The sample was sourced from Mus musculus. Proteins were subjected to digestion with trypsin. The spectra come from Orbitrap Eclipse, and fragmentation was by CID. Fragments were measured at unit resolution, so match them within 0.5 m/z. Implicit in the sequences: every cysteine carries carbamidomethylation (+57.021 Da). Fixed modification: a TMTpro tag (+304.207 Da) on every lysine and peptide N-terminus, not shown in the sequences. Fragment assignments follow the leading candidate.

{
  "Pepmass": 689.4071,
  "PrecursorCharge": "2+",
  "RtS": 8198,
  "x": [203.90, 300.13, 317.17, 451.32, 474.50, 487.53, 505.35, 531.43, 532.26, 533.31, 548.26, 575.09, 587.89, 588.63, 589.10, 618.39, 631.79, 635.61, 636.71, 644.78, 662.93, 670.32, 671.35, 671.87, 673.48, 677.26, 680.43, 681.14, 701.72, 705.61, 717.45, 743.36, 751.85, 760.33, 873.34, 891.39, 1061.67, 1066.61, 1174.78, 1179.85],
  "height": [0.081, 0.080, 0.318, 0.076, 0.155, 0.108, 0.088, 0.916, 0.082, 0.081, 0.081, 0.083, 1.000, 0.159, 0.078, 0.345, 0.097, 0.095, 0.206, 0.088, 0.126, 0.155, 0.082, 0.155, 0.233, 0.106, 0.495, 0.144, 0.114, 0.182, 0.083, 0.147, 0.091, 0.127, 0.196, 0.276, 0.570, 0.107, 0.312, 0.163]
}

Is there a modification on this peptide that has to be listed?
Modifications to report: none.

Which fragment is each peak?
203.90 y2; 300.13 y3-NH3; 317.17 y3; 487.53 y5 or b2-H2O; 505.35 b2; 618.39 b3; 673.48 y6; 680.43 parent-H2O++; 705.61 b4; 743.36 y7-NH3; 760.33 y7; 873.34 y8 or b5-H2O; 891.39 b5; 1061.67 b7; 1174.78 b8

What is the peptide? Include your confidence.
- SLISWGIINA: 0.99